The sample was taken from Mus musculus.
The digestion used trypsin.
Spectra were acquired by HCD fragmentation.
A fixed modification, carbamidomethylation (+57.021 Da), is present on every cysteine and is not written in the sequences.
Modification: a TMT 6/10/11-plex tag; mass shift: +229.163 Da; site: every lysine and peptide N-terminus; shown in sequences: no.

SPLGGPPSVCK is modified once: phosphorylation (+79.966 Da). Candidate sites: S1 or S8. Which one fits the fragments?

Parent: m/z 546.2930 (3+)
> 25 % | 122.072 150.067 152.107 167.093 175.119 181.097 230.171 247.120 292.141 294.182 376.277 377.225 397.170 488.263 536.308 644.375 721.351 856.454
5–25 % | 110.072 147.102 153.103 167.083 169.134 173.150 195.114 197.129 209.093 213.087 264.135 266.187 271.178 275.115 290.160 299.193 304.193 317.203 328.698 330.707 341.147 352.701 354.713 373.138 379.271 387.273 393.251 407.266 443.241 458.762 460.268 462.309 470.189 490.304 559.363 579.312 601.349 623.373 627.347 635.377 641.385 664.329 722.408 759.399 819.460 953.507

The location is S1: S[+79.9663]PLGGPPSVCK. The signal assigned to b1 at 397.170, b5 at 721.351 and y5 at 819.460 is compatible with S1 and not with S8.

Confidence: almost certain
Fragment assignments:
- tag ion, 230.171
- y4-H2O^2, 352.701
- y1, 376.277
- b1, 397.170
- y6^2, 458.762
- y2, 536.308
- a3, 579.312
- b5-H3PO4, 623.373
- y3, 635.377
- b4, 664.329
- b5, 721.351
- y4, 722.408
- y5, 819.460